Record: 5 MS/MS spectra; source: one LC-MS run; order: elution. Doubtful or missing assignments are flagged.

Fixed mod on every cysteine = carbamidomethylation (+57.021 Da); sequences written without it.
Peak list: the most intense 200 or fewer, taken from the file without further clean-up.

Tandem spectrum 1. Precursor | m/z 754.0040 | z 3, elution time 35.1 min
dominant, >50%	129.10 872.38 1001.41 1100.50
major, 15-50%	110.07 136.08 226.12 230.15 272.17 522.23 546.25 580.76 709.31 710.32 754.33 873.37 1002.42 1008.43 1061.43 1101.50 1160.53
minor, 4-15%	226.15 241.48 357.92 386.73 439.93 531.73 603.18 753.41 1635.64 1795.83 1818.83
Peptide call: TKEEYGHSEVVEYYCNPR
Estimated probability: 0.90
Next best: none
Modified residues: only the fixed ones; Calculated monoisotopic mass: 2258.9902 Da; Matched intensity: 51%; Cleavages seen: 7 of 17; Observed mass: 2258.990 Da
Peak annotations:
1001.41  y7
872.38  y6
1100.50  y8
546.25  y4
709.31  y5
136.08  immonium Y
230.15  b2
1101.50  y8 M+1
580.76  b10++
110.07  immonium H
1160.53  b10
272.17  y2
522.23  b9-H2O++

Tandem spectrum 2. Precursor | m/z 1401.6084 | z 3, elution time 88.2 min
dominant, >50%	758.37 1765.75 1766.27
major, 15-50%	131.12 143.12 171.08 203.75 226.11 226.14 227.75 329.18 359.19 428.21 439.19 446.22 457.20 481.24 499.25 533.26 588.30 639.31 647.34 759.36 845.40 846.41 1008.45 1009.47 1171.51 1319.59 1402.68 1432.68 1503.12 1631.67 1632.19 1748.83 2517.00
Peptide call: GISTSAASPAVGTVGMDMDEDDDFSKWNFYYSPQSSPDK
Estimated probability: 0.60
Next best: none
Observed mass: 4201.803 Da
Peak annotations:
758.37  y7
845.40  y8
1171.51  y10
359.19  b4
759.36  y7 M+1
1008.45  y9
143.12  a2
846.41  y8 M+1
533.26  y5
499.25  b6-H2O
446.22  b5
428.21  b5-H2O
588.30  b7

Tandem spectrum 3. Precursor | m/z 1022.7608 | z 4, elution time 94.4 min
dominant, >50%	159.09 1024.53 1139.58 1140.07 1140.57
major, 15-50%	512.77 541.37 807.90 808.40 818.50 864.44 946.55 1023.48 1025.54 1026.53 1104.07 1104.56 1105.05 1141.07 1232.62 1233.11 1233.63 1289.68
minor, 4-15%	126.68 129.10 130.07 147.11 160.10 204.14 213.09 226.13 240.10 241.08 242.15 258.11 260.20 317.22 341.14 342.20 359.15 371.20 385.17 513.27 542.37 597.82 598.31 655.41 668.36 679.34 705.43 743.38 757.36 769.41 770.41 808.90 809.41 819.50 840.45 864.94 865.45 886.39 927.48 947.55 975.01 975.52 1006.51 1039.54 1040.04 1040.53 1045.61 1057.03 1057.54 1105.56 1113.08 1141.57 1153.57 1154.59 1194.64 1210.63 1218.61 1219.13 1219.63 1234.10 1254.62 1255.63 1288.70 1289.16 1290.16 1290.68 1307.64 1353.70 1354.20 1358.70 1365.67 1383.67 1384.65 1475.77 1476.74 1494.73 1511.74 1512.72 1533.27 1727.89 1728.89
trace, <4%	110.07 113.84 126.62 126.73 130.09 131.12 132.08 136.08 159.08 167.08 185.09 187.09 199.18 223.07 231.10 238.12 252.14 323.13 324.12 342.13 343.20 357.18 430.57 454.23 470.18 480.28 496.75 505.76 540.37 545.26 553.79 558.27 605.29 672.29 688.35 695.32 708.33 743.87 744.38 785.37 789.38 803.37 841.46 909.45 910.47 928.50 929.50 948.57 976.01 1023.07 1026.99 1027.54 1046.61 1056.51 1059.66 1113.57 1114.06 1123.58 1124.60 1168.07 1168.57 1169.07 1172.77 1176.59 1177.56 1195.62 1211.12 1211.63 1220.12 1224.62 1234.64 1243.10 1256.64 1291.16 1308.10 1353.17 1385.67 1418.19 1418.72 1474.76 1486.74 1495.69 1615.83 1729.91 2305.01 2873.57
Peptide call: LLDLLHLQLICRDTEDEEAWIQETEPSATSTYLGK
Estimated probability: 0.99
Next best: none
Modified residues: only the fixed ones; Calculated monoisotopic mass: 4087.0096 Da; Matched intensity: 51%; Cleavages seen: 21 of 34; Observed mass: 4087.014 Da
Peak annotations:
1024.53  y10
1140.07  b19++ M+1
159.09  immonium W
1139.58  b19++
1140.57  b19++ M+2
1025.54  y10 M+1
1233.11  b20++ M+1
1104.07  b18++
512.77  y10++
1141.07  b19++ M+3
1232.62  b20++
1026.53  y10 M+2
1153.57  y11
927.48  y9
385.17  EPSA internal
513.27  y10++ M+1
1254.62  y12
204.14  y2
242.15  LQ internal
1039.54  b17++
1383.67  y13
975.01  b16++
1040.04  b17++ M+1
147.11  y1
1255.63  y12 M+1
1289.16  b21++
1511.74  y14
769.41  y7
160.10  immonium W M+1
705.43  b6
317.22  y3
213.09  TE-H2O internal
371.20  IQE internal
668.36  y6
975.52  b16++ M+1
129.10  y1-H2O
1040.53  b17++ M+2
840.45  y8
1365.67  y13-H2O
770.41  y7 M+1
1006.51  y10-H2O
342.20  b3
841.46  y8 M+1
1059.66  b9
136.08  immonium Y
185.09  PS internal
1027.54  y10 M+3
167.08  PS-H2O internal
1353.17  b22++
480.28  y4
110.07  immonium H
159.08  SA internal
199.18  a2
357.18  PSAT internal
231.10  TE internal
130.09  y1-NH3
545.26  PSATST internal

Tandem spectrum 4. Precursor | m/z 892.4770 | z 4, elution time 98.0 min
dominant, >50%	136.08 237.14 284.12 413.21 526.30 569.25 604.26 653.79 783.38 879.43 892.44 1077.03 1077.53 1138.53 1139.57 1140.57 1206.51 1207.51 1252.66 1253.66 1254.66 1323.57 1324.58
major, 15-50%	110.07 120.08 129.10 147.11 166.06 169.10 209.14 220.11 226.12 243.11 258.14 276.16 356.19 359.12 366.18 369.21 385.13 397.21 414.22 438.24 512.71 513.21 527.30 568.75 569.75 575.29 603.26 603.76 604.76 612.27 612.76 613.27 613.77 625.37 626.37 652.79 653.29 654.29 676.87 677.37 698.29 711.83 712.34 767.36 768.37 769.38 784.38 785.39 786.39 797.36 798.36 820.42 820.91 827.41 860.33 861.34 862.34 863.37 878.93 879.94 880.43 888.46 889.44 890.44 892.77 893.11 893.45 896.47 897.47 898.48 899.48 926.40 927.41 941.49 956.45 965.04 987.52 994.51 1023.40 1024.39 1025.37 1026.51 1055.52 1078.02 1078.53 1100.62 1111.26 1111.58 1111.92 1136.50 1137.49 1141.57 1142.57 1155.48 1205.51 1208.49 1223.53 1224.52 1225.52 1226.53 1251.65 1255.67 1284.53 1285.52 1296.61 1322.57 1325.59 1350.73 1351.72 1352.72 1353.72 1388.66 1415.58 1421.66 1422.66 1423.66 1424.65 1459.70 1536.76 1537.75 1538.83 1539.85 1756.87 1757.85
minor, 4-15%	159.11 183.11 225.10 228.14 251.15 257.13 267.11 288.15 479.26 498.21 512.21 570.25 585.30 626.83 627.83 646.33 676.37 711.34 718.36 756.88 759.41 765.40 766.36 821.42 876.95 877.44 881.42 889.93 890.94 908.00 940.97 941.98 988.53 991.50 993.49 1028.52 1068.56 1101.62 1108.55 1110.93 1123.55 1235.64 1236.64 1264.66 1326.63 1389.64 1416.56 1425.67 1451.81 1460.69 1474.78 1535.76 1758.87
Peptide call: VHELIERYEVDQQIQVLMDKLVELAHQYK
Estimated probability: 0.90
Next best: none
Modified residues: none; Calculated monoisotopic mass: 3565.8603 Da; Matched intensity: 12%; Cleavages seen: 17 of 28; Observed mass: 3565.879 Da
Peak annotations:
237.14  b2
136.08  immonium Y
110.07  immonium H
129.10  y1-H2O
366.18  b3
987.52  y8
1111.26  y27+++ M+1
1251.65  b10-NH3
820.42  b13++
897.47  y22+++
1100.62  y9
888.46  y7
820.91  b13++ M+1
147.11  y1
575.29  y4
209.14  a2
438.24  y3
1474.78  y12
1110.93  y27+++
479.26  b4
759.41  y6
1101.62  y9 M+1
908.00  y15++
585.30  b9++
821.42  b13++ M+2
988.53  y8 M+1
940.97  b15++
288.15  y4++
876.95  b14++
646.33  y5

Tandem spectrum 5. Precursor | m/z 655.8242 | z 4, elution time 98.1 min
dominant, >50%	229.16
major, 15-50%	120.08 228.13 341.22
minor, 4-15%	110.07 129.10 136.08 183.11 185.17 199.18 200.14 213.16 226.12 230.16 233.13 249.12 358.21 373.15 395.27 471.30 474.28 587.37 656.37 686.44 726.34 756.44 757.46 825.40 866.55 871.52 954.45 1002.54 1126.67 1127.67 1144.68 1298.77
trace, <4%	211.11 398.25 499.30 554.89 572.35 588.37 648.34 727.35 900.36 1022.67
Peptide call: STHALSEVEVESDSFMNAVLWLR
Estimated probability: 0.90
Next best: none
Modified residues: none; Calculated monoisotopic mass: 2619.2639 Da; Matched intensity: 23%; Cleavages seen: 9 of 22; Observed mass: 2619.268 Da
Peak annotations:
120.08  immonium F
587.37  y4
954.45  b9
726.34  b7
474.28  y3
686.44  y5
110.07  immonium H
871.52  y7
757.46  y6
1002.54  y8
825.40  b8
588.37  y4 M+1
727.35  b7 M+1

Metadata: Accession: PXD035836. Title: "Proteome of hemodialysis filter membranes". The sample was prepared from Homo sapiens. Enzyme: trypsin. The method of fragmentation was HCD.